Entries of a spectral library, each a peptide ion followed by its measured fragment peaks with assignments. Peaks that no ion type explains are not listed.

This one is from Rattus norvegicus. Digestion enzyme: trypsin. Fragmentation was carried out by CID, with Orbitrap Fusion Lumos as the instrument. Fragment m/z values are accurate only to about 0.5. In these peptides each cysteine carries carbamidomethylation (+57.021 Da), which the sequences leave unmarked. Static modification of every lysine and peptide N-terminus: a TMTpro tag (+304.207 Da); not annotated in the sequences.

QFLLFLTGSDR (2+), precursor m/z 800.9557
- 433.30;366 b_1
- 535.24;132 y_5
- 580.34;286 b_2
- 648.36;166 y_6
- 665.43;112 a_3
- 693.43;526 b_3
- 792.10;999 precursor-H2O^2+
- 795.39;123 y_7
- 806.49;174 b_4
- 908.45;311 y_8
- 909.42;106 y_8 isotope
- 953.56;382 b_5
- 1021.59;141 y_9
- 1066.67;225 b_6
- 1167.66;105 b_7
- 1168.64;506 y_10
- 1169.57;134 y_10 isotope
- 1426.75;318 b_10
- 1427.79;120 b_10 isotope
Confidence in the match: firm, 99%

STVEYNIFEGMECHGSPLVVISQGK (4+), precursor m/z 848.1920
- 362.26;39 y_4^2+
- 451.39;210 y_1
- 452.32;41 y_1 isotope
- 508.38;882 y_2
- 509.35;197 y_2 isotope
- 556.55;137 b_7^2+
- 619.44;83 y_3-NH3
- 636.39;257 y_3
- 637.39;70 y_3 isotope
- 694.56;81 b_9^2+
- 706.50;77 y_4-NH3
- 721.44;58 b_4
- 723.46;484 y_4
- 724.44;155 y_4 isotope
- 819.56;481 y_5-NH3
- 836.57;89 y_5
- 935.63;43 y_6
- 998.54;39 b_6
- 1064.75;97 b_16-H2O^2+
- 1073.79;999 b_16^2+
- 1111.61;64 b_7
- 1178.88;267 b_18^2+
- 1228.43;510 b_19^2+
- 1277.98;453 b_20^2+
- 1334.53;126 b_21^2+
Confidence in the match: firm, 99%

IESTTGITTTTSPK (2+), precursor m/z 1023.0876
- 390.38;100 a_1
- 418.32;179 b_1
- 451.36;212 y_1
- 547.40;172 b_2
- 548.41;999 y_2
- 549.43;384 y_2 isotope
- 635.46;382 y_3
- 636.38;118 y_3 isotope
- 735.40;147 b_4
- 736.48;318 y_4
- 737.47;116 y_4 isotope
- 836.52;173 b_5
- 837.50;286 y_5
- 838.52;93 y_5 isotope
- 893.57;229 b_6
- 894.56;161 b_6 isotope
- 938.55;230 y_6
- 978.56;116 a_7
- 1006.59;736 b_7
- 1007.63;464 b_7 isotope
- 1039.64;339 y_7
- 1107.61;123 b_8
- 1191.63;97 y_9-H2O or b_9-NH3
- 1209.68;177 y_9
- 1292.72;107 y_10-H2O or b_10-NH3
- 1310.77;177 y_10
- 1311.80;171 y_10 isotope
- 1392.74;86 b_11-H2O
- 1411.80;147 y_11
- 1412.85;101 y_11 isotope
- 1497.82;84 b_12
- 1498.88;304 y_12
- 1499.89;261 y_12 isotope
Confidence in the match: firm, 99%

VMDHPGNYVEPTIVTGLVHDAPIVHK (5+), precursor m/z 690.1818
- 344.26;123 y_3^2+
- 394.20;127 b_4^2+
- 449.31;105 y_5^2+
- 451.23;514 y_1
- 484.94;426 y_6^2+
- 528.33;137 b_7^2+
- 542.45;322 y_7^2+
- 564.16;203 y_13^3+
- 588.33;382 y_2
- 609.92;242 b_8^2+
- 610.98;999 y_8^2+
- 650.40;248 b_3
- 659.45;320 b_9^2+
- 660.51;569 y_9^2+
- 667.86;420 y_16^3+
- 710.98;117 y_17^3+
- 716.96;148 y_10^2+
- 723.98;740 b_10^2+
- 745.57;549 y_11^2+
- 787.36;856 b_4
- 788.42;272 b_4 isotope
- 796.09;716 y_12^2+
- 822.80;380 b_12^2+
- 827.33;386 b_20^3+
- 845.54;345 y_13^2+
- 851.07;384 b_21^3+
- 870.59;200 b_13-H2O^2+
- 879.56;408 b_13^2+ or y_5-H2O
- 887.81;99 y_22^3+
- 897.58;115 y_5
- 929.11;293 b_14^2+
- 953.99;424 b_24^3+
- 999.20;121 b_16-H2O^2+
- 1001.25;168 y_16^2+
- 1008.22;257 b_16^2+
- 1064.77;115 b_17^2+
- 1114.26;96 b_18^2+
Confidence in the match: firm, 99%